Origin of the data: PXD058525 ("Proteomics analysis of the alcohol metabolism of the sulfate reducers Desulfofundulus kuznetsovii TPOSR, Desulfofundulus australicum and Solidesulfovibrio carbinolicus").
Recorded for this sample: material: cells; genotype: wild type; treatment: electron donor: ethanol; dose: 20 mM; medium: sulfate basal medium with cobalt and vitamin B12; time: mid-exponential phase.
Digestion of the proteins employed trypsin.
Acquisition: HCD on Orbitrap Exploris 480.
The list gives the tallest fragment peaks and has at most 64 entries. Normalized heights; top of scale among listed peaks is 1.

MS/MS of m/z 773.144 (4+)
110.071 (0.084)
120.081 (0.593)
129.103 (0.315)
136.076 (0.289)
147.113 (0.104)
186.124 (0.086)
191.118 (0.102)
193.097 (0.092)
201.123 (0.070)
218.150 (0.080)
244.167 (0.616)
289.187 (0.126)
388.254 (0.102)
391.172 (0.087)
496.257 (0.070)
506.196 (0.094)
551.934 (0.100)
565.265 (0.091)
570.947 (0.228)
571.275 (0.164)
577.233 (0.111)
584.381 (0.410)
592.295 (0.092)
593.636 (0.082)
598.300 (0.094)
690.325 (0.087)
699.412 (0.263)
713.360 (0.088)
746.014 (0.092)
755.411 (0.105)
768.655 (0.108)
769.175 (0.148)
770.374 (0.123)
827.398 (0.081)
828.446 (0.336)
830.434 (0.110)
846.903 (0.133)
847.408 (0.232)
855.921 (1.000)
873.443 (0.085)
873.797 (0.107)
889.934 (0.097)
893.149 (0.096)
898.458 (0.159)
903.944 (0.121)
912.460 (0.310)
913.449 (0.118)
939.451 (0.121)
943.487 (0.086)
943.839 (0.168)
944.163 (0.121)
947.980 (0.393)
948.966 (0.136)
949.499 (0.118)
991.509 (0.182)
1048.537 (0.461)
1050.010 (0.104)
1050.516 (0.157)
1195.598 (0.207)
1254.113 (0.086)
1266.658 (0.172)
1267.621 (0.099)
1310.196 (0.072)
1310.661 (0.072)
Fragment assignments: 855.921 b16^2+, 244.167 y5^2+, 120.081 imm F, 1048.537 y10, 584.381 y6, 947.980 b18^2+, 828.446 y8, 129.103 y1-H2O, 912.460 b17^2+, 136.076 imm Y, 699.412 y7, 847.408 b16-NH3^2+, 570.947 b16^3+, 1195.598 y11, 991.509 y9, 1266.658 y12, 1050.516 b20^2+ M+1, 846.903 b16-H2O^2+, 289.187 y3, 770.374 b14^2+, 903.944 b17-NH3^2+, 939.451 b18-NH3^2+, 577.233 b6, 147.113 y1, 1050.010 b20^2+, 388.254 y4, 551.934 b15^3+, 598.300 y11^2+, 506.196 b5, 592.295 b11^2+, 713.360 b13^2+, 690.325 b7, 391.172 b4, 110.071 imm H, 827.398 b15^2+, 218.150 y2, 496.257 y9^2+, 201.123 y2-NH3
Match: N(-nh3)GVHDALKDHLIENNGIAFGYEDPVVAAK - fair